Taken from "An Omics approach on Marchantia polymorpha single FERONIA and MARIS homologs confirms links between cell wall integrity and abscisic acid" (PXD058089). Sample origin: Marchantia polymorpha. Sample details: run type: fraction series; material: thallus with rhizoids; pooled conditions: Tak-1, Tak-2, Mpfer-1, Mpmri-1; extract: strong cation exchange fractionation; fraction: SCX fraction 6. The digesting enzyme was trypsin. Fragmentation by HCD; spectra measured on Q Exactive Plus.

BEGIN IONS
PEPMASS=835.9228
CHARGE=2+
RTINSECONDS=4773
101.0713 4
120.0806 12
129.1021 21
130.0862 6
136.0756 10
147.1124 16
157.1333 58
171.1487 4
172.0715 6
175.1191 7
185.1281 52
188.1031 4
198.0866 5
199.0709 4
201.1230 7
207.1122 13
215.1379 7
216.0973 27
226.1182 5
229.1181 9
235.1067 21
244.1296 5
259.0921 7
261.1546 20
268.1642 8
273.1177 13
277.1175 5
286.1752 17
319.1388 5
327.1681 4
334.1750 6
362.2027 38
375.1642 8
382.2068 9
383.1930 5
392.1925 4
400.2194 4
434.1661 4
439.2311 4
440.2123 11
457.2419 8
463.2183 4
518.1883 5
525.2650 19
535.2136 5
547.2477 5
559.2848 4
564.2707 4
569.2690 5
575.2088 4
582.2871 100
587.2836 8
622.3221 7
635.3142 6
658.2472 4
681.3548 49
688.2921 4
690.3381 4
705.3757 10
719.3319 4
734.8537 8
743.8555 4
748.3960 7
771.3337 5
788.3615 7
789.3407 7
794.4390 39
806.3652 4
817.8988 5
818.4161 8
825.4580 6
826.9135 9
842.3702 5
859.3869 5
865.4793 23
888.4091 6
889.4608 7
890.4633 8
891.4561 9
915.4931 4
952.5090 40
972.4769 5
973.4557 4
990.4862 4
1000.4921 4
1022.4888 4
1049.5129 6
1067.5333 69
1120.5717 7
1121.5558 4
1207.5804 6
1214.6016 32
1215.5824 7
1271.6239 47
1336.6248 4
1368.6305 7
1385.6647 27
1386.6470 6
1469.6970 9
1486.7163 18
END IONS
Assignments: {"y1": 147.1124, "y2": 261.1546, "y3": 362.2027, "y4": 525.2650, "y5": 582.2871, "y6": 681.3548, "y7": 794.4390, "y8": 865.4793, "y9": 952.5090, "y10": 1067.5333, "y11": 1214.6016, "y12": 1271.6239, "y13": 1385.6647, "y14": 1486.7163, "y14++": 743.8555, "b2": 185.1281, "b3": 286.1752, "b4": 400.2194, "b5": 457.2419, "b7": 719.3319, "b8": 806.3652, "b10": 990.4862, "y1-H2O": 129.1021, "y1-NH3": 130.0862, "y2-NH3": 244.1296, "y5-H2O": 564.2707, "y13-NH3": 1368.6305, "y14-NH3": 1469.6970, "y14-H2O++": 734.8537, "b3-H2O": 268.1642, "b4-H2O": 382.2068, "b4-NH3": 383.1930, "b5-H2O": 439.2311, "b5-NH3": 440.2123, "b6-NH3": 587.2836, "b8-H2O": 788.3615, "b8-NH3": 789.3407, "b9-H2O": 859.3869, "b10-H2O": 972.4769, "b10-NH3": 973.4557, "a2": 157.1333, "p-H2O++": 826.9135, "internal-NG": 172.0715, "internal-TN-CO": 188.1031, "internal-TN-H2O": 198.0866, "internal-LT": 215.1379, "internal-TN": 216.0973, "internal-TNG": 273.1177, "internal-NGF": 319.1388, "internal-NGFD": 434.1661, "F immonium": 120.0806, "Y immonium": 136.0756}
First choice: ALTNGFDSALVGYTNK
Conf.: firm
Calculated monoisotopic mass: 1669.8312 Da
Backbone bonds with an ion: 14 of 15
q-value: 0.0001
Precursor neutral mass: 1669.831 Da